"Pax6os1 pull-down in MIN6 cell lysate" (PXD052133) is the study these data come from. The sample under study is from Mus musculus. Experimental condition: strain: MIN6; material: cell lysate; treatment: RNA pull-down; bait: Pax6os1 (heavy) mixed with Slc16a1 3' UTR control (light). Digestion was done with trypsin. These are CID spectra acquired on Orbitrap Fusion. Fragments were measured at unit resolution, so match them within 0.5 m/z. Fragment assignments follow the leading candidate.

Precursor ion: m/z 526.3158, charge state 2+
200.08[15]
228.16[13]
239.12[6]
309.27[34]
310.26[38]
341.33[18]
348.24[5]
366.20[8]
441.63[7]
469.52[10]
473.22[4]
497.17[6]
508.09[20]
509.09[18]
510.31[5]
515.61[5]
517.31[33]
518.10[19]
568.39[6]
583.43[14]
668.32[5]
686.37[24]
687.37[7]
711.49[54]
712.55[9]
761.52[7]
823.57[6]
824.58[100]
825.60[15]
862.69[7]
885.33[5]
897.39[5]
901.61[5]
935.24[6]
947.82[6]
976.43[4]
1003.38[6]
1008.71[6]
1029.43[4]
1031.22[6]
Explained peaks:
mz,ion
583.43,y5
711.49,y6
824.58,y7
469.52,y8^2
228.16,b2
341.33,b3
568.39,b5
239.12,y2-NH3
200.08,a2
517.31,precursor-H2O^2
712.55,y6+i
825.60,y7+i
Hits:
1. NLLQVDLTK(+8) (99%)
Mods: a heavy SILAC label on K9 | Chemical formula: C40[13C]6H82N10[15N]2O15 | Precursor mass error: +0.6 ppm | Share of listed intensity explained: 51% | Cleavages seen: 5 of 8 | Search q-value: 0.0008 | Precursor neutral mass: 1050.617 Da | Stretches of unproven order: D6-K9